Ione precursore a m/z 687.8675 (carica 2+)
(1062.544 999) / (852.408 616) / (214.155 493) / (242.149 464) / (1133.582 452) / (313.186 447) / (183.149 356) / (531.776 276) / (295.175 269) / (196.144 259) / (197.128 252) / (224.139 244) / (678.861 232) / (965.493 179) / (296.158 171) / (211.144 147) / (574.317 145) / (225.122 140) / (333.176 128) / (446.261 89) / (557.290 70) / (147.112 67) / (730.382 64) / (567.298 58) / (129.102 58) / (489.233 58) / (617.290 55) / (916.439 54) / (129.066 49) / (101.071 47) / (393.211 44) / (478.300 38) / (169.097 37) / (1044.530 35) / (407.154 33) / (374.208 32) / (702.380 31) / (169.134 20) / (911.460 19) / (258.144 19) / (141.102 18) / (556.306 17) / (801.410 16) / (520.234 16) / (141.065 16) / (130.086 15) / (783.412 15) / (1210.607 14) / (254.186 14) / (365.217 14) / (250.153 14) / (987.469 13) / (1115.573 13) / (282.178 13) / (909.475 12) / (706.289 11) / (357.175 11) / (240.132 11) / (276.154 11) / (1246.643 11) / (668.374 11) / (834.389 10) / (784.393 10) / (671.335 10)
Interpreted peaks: a1 at 101.071, y1-H2O at 129.102, y1-NH3 at 130.086, internal-AP-CO at 141.102, y1 at 147.112, internal-AP at 169.097, internal-PI-CO at 183.149, internal-PI at 211.144, a2 at 214.155, b2-H2O at 224.139, b2-NH3 at 225.122, b2 at 242.149, y2-H2O at 258.144, y2 at 276.154, internal-LAP at 282.178, b3-H2O at 295.175, b3-NH3 at 296.158, b3 at 313.186, y3 at 333.176, internal-DQL at 357.175, internal-PIY at 374.208, b4-NH3 at 393.211, internal-YDQ at 407.154, y4 at 446.261, internal-PIYD at 489.233, y9^2 at 531.776, y5-H2O at 556.306, y5-NH3 at 557.290, y10^2 at 567.298, y5 at 574.317, internal-PIYDQ at 617.290, b6-H2O at 668.374, y6-H2O at 671.335, parent-H2O^2 at 678.861, b7 at 801.410, y7 at 852.408, b8-H2O at 911.460, y8 at 965.493, y9-H2O at 1044.530, y9 at 1062.544, y10-H2O at 1115.573, y10 at 1133.582, b11-H2O at 1210.607
Candidate peptides: {"QLAPIYDQLGEK": 0.99}
Modified residues: none
Formula: C62H99N15O20
Monoisotopic mass: 1373.7191 Da
Mass error: +1.0 ppm
Share of listed intensity explained: 88%
Backbone bonds with an ion: 9 of 11
From protein: Protein disulfide-isomerase (100121753, A0A7M7G6G1)
Protein's organism: Nasonia vitripennis
Precursor neutral mass: 1373.720 Da
Residues the ladder does not order: Q1-L2, Y6-D7

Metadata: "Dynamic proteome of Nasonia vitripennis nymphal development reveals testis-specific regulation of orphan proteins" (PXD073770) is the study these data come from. Species sampled: Nasonia vitripennis. Digested with trypsin. Acquired on Q Exactive HF.